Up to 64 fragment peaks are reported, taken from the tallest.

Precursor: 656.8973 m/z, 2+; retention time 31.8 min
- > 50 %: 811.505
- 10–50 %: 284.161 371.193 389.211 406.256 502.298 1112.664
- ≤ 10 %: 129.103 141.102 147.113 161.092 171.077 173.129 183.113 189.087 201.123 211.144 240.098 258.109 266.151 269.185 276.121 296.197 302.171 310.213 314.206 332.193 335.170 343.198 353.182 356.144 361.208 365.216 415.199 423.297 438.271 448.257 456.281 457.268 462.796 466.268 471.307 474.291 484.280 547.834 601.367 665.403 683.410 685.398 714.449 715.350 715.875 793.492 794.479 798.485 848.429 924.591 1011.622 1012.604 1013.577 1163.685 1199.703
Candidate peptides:
* ISTSLPLVIGGQK, 99%
PTMs: none
Elemental formula: C59H105N15O18
Monoisotopic mass: 1311.7762 Da
Explained intensity: 43%
Residues the ladder does not order: I9-G10, G11-Q12
Labelled peaks: 147.113 is y1; 332.193 is y3; 502.298 is y5; 601.367 is y6; 714.449 is y7; 406.256 is y8²⁺; 462.796 is y9²⁺; 1011.622 is y10; 1112.664 is y11; 1199.703 is y12; 201.123 is b2; 302.171 is b3; 129.103 is y1-H2O; 794.479 is y8-NH3; 547.834 is y11-H2O²⁺; 183.113 is b2-H2O; 284.161 is b3-H2O; 371.193 is b4-H2O; 484.280 is b5-H2O; 173.129 is a2; 161.092 is internal-ST-CO; 171.077 is internal-ST-H2O; 189.087 is internal-ST; 211.144 is internal-LP; 258.109 is internal-STS-H2O; 276.121 is internal-STS; 310.213 is internal-PLV; 423.297 is internal-LPLV

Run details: The study covers Cellulophaga lytica and Pseudosulfitobacter pseudonitzschiae. Protein cleavage by trypsin. The instrument was Orbitrap Exploris 480, and the fragmentation method was HCD.